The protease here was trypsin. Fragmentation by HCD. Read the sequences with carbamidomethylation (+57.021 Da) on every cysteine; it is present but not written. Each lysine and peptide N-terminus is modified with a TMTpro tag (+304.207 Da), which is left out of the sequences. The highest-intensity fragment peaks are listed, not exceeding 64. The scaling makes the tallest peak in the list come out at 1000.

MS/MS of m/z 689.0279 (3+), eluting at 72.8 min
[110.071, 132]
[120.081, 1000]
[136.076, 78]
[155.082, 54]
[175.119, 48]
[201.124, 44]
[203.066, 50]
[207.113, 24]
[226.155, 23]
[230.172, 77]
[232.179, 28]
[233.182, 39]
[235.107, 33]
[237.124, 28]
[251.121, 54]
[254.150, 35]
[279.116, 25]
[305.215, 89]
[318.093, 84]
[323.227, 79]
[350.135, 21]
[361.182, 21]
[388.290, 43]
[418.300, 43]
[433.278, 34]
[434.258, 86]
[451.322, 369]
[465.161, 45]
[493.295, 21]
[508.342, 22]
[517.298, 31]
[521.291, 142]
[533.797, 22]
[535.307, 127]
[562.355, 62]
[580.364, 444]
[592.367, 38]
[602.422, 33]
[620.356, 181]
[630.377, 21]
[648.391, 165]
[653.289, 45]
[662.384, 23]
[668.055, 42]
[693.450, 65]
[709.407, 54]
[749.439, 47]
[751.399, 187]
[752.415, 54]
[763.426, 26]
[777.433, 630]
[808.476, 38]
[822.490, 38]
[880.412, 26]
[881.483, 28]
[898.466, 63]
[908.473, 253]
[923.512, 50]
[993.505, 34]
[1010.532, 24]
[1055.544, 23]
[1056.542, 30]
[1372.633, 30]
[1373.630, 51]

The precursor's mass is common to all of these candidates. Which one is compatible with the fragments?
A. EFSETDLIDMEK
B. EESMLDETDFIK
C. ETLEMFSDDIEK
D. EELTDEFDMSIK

Answer: C

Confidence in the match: high, 99%
Ions assigned:
451.322,y1
580.364,y2
693.450,y3
808.476,y4
923.512,y5
1010.532,y6
434.258,b1
535.307,b2
648.391,b3
777.433,b4
908.473,b5
1055.544,b6
1372.633,b9
562.355,y2-H2O
993.505,y6-NH3
517.298,b2-H2O
630.377,b3-H2O
749.439,a4
203.066,internal-SD
207.113,internal-FS-CO
235.107,internal-FS
251.121,internal-MF-CO
279.116,internal-MF
318.093,internal-SDD
350.135,internal-FSD
465.161,internal-FSDD
120.081,imm(F)
305.215,tag ion